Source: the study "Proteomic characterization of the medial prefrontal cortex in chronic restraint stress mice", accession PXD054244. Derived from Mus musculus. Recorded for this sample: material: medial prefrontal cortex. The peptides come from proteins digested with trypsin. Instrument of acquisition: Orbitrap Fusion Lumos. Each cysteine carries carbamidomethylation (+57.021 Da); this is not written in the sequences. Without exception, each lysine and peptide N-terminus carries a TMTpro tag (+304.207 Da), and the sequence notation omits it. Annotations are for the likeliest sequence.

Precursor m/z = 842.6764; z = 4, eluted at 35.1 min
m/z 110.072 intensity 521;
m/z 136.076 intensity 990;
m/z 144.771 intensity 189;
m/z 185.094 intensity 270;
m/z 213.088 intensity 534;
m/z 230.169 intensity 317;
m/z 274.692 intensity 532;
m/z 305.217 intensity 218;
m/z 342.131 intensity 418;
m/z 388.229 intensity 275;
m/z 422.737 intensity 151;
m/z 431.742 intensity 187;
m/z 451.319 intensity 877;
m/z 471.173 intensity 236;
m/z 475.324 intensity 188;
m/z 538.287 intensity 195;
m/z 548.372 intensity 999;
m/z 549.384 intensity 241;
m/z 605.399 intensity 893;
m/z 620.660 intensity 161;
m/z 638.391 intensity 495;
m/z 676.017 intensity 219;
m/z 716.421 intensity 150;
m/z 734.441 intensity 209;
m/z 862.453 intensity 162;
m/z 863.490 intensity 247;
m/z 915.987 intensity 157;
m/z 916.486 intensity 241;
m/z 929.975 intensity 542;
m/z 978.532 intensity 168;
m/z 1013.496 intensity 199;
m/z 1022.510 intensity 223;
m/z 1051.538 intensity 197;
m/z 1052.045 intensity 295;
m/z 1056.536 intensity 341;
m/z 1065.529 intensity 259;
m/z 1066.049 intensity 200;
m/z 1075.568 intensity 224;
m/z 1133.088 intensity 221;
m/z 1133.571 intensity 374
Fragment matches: 548.372 -> y2, 136.076 -> imm(Y), 605.399 -> y3, 451.319 -> y1, 929.975 -> b13²⁺, 213.088 -> internal-PD, 274.692 -> y2²⁺, 110.072 -> imm(H), 638.391 -> b3, 342.131 -> internal-PDE, 1056.536 -> b16-H2O²⁺, 388.229 -> b4²⁺, 185.094 -> internal-PS, 1065.529 -> b16²⁺, 863.490 -> y5, 471.173 -> internal-PDEE, 1075.568 -> y7, 305.217 -> whole tag, 734.441 -> y4, 1013.496 -> b15-NH3²⁺, 538.287 -> y7²⁺, 475.324 -> b2, 431.742 -> b5²⁺, 978.532 -> y6, 422.737 -> b5-H2O²⁺, 716.421 -> y4-H2O
Likeliest peptide: GLYHSVEWRPAEEPSSYPDEEGPK
Confidence in the match: confident, 99%
Modified residues: only the fixed ones
Precursor mass error: +3.3 ppm
Explained intensity: 76%
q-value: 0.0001
From protein: Procollagen galactosyltransferase 1 (Colgalt1, Q8K297)
Protein positions: 105-128
Species: Mus musculus
Measured neutral mass: 3366.676 Da
Order taken from the database: G1-L2, V6-E13, P14-S16